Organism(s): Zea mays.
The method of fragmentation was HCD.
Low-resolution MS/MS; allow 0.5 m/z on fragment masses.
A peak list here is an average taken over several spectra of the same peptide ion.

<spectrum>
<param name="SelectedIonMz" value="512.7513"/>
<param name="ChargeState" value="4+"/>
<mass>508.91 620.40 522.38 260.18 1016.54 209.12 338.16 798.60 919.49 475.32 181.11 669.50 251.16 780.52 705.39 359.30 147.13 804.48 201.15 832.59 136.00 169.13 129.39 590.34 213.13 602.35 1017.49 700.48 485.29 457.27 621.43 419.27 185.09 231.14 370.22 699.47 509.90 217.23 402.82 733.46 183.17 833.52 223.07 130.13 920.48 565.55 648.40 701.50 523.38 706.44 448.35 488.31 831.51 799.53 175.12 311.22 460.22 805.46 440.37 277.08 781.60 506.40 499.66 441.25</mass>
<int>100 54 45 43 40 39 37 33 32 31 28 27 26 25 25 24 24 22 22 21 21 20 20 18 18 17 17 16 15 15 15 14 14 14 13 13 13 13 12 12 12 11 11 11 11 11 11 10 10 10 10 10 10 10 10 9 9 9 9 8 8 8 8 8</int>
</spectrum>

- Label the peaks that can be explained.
  - imm Y, 136.00
- y1, 175.12
- b2, 251.16
- y2, 338.16
- b8²⁺ or y6²⁺, 402.82
- b4, 419.27
- y3-H2O, 457.27
- b9²⁺ or y7²⁺, 460.22
- y3, 475.32
- b5-H2O, 488.31
- b5, 506.40
- b11²⁺ or y9²⁺, 565.55
- y4, 590.34
- b6-H2O, 602.35
- b6, 620.40
- b6 M+1, 621.43
- y5, 705.39
- y5 M+1, 706.44
- b7, 733.46
- y6 or b8, 804.48
- y7, 919.49
- y7 M+1, 920.48
- y8, 1016.54
- y8 M+1, 1017.49

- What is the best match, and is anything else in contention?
  1) HLPASNLADLPDVDDHYR - very high

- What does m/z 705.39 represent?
  You are looking at y5 at m/z 705.39, which corresponds to the last 5 residues (DDHYR), charge 1+.

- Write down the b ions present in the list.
  b2, b4, b5, b6 and b7.